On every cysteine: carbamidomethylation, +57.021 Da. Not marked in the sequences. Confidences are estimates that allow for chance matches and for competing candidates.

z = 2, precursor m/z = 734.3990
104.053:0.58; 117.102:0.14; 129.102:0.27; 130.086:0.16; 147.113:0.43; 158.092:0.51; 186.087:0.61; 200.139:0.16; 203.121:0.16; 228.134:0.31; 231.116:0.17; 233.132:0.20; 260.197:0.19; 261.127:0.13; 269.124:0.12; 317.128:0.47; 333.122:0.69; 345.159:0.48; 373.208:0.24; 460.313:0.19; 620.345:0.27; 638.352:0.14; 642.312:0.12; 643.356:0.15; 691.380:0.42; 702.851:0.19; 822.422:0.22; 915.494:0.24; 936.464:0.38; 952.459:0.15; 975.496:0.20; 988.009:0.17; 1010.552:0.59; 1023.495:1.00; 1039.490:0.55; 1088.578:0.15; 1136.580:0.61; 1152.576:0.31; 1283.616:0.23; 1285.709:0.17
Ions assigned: {"y1 +K": 147.113, "y3 +PE": 373.208, "y10": 1010.552, "b2 +VM": 231.116, "b3 +N": 345.159, "y1-18": 129.102, "y1-17": 130.086, "a2": 203.121, "immonium M": 104.053}
Best candidate: VMNLPEGIAGIPEK (90%)
Precursor error: +2.1 ppm
Bonds covered: 5 of 13
Order taken from the database: V1-M2, P5-I11, P12-E13
Probable co-eluting peptide: NAM[+15.9949]LSNMACSLIK (2+, m/z 734.85): b2 186.087, y2 260.197, b3 333.122, y4 460.313, y5 620.345, y6 691.380, y7 822.422, y8 936.464, y9 1023.495, y10 1136.580, y11 1283.616

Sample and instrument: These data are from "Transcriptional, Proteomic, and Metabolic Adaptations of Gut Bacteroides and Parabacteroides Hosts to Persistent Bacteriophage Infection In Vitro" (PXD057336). The protease here was trypsin. Setup: Orbitrap Exploris 480, HCD.